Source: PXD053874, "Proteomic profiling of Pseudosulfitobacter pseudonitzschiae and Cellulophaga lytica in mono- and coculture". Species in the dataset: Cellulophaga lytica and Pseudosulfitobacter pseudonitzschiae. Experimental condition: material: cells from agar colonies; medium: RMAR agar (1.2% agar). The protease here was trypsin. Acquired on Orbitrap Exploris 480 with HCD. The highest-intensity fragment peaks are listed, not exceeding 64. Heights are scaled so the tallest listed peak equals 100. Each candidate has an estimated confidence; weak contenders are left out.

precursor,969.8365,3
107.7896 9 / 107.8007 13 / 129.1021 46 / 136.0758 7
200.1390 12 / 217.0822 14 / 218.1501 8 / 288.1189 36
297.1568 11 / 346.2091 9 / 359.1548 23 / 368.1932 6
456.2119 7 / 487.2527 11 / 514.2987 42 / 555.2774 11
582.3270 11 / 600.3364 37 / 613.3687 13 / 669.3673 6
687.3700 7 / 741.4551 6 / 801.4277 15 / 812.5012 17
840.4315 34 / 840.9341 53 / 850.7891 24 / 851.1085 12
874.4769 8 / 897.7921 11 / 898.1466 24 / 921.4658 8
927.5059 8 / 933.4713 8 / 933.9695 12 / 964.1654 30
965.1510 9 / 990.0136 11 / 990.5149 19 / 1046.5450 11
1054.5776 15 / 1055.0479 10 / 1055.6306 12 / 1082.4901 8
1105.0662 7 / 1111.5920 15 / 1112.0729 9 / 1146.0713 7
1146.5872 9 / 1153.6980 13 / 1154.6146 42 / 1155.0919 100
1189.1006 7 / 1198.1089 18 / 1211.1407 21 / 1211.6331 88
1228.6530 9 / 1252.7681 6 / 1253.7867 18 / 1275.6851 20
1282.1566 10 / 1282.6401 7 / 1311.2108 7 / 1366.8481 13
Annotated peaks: y2+ at 218.1501 | y3+ at 346.2091 | y5+ at 514.2987 | y7+ at 801.4277 | y15++ at 840.4315 | y17++ at 933.4713 | y18++ at 990.0136 | y19++ at 1046.5450 | y22++ at 1211.1407 | b2+ at 217.0822 | b3+ at 288.1189 | b4+ at 359.1548 | b5+ at 487.2527 | b6+ at 600.3364 | b7+ at 687.3700 | b12+ at 1228.6530 | y1-H2O+ at 129.1021 | y2-H2O+ at 200.1390 | y21-NH3++ at 1146.0713 | b6-H2O+ at 582.3270 | b7-H2O+ at 669.3673 | b12-NH3+ at 1211.6331 | b22-NH3++ at 1189.1006 | precursor-NH3+++ at 964.1654 | PAQ internal at 297.1568 | PAQA internal at 368.1932 | y15++ 13C at 840.9341 | y17++ 13C at 933.9695 | y18++ 13C at 990.5149
Best hit: TDAAKISEIIADVRGNHVTDTWPAQAK
Probability: 99%
Modified residues: none; Chemical formula: C126H203N37O42; Mass error: -0.3 ppm; Intensity explained: 54%; Neutral mass: 2906.488 Da; Residues the ladder does not order: T1-D2, A11-D12, V13-D20, T21-W22, P23-A24, A26-K27